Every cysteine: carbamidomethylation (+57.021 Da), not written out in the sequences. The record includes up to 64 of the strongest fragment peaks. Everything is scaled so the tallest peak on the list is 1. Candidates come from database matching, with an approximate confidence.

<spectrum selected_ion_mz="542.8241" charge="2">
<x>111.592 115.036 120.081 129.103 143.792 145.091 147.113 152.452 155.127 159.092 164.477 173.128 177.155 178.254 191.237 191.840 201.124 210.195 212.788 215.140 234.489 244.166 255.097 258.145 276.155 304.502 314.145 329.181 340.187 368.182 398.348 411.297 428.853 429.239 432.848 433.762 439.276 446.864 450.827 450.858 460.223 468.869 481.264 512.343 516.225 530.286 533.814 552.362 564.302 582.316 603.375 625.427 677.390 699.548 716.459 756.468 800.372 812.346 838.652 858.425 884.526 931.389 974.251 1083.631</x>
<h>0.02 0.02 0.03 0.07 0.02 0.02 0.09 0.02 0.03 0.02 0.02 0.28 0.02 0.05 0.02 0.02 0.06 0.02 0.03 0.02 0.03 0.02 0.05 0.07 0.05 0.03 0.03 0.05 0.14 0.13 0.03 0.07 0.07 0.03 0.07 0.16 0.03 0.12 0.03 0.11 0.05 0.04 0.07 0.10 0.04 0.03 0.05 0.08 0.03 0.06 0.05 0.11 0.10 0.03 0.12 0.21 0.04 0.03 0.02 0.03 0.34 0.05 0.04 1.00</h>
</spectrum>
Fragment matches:
m/z 411.297: y3 +LLR[+10.0083]
m/z 512.343: y4 +T
m/z 625.427: y5 +L
m/z 756.468: y6 +M
m/z 884.526: y7 +Q
m/z 201.124: b2 +SI
m/z 329.181: b3 +Q
m/z 460.223: b4 +M
m/z 433.762: y7-H2O^2
m/z 173.128: a2
m/z 533.814: precursor-H2O^2
Candidates, best first: {"SIQMLTLLR[+10.0083]": "very strong, 99%"}
PTMs: a heavy SILAC label on R9
Chemical formula: C41[13C]6H87N9[15N]4O13S
Intensity explained: 30%
Bond coverage: 5 of 8
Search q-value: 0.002
From protein: Transmembrane emp24 domain-containing protein 1 (TMED1, Q13445)
Protein positions: 168-176
Taxon: Homo sapiens
Observed mass: 1083.634 Da

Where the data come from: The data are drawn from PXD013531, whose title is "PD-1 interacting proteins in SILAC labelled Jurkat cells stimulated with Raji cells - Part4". The specimen is from Homo sapiens. Experimental condition: strain: Jurkat T cells with heavy-labelled Raji B cells; material: PD-1-OST affinity-purified complexes from cell lysate; extract: Strep-Tactin affinity purification. Protein digestion was performed with trypsin. Instrument for these spectra: Orbitrap Fusion Lumos. The peak lists were processed by MaxQuant, which moves fragments of known charge to their 1+ m/z.